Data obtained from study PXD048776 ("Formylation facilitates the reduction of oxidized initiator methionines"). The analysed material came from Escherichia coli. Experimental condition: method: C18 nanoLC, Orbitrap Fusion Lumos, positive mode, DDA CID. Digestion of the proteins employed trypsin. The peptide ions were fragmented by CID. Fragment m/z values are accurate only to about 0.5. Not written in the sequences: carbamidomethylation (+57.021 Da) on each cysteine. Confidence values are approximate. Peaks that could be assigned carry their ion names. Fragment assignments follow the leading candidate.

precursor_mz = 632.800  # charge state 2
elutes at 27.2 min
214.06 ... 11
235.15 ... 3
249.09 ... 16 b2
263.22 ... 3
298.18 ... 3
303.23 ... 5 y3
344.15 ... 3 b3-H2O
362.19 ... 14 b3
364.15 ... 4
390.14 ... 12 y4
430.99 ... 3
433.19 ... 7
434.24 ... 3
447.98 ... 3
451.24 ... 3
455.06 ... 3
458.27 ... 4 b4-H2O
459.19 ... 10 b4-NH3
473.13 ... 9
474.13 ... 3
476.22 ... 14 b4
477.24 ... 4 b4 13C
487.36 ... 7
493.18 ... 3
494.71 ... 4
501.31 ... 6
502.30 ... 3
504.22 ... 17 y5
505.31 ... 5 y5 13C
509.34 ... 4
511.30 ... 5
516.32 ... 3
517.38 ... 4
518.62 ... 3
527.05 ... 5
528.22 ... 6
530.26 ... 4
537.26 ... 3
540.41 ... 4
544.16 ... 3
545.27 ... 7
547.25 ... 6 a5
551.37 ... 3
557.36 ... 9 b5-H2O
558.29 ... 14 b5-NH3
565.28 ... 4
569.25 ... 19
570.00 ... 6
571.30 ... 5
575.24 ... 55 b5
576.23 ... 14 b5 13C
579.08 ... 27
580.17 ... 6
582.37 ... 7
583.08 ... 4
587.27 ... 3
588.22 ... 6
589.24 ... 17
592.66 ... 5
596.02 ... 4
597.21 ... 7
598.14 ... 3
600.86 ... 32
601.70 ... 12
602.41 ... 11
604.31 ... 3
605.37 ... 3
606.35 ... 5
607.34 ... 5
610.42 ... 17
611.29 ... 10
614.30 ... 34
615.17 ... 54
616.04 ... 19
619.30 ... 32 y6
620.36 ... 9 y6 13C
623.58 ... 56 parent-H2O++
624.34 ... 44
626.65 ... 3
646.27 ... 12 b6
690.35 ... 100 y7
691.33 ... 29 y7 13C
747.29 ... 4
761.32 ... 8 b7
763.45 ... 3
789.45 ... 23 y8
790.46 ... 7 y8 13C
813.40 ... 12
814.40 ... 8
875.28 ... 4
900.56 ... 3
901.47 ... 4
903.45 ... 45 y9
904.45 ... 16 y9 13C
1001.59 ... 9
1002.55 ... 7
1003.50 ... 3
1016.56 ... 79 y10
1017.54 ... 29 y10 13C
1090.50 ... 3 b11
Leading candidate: TM(+15.99)LNVADNSGAR
Confidence: 0.99
Modifications: oxidation on M2 | Formula: C49H85N17O20S | Bonds covered: 9 of 11 | Neutral mass: 1263.585 Da | Peptide ends: one end was not made by the enzyme | Stretches of unproven order: T1-M2, G10-A11